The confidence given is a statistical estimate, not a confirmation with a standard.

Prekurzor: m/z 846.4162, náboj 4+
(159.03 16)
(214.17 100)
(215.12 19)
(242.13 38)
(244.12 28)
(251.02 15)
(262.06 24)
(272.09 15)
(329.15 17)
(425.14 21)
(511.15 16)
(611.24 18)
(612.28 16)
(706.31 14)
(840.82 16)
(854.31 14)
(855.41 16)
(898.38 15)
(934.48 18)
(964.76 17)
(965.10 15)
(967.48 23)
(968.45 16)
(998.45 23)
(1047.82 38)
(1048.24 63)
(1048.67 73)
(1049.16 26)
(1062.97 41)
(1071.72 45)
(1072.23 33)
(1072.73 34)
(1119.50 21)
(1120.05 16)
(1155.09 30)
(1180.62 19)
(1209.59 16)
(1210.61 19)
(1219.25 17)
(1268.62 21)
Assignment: no peptide assigned
Measured neutral mass: 3381.636 Da

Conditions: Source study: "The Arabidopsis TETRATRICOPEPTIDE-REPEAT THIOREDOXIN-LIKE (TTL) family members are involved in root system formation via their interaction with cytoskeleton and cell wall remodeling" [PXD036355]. Material from Arabidopsis thaliana was analysed. The protease used was trypsin. MS instrument: Orbitrap Fusion. MS2 resolution: low (0.5 m/z tolerance).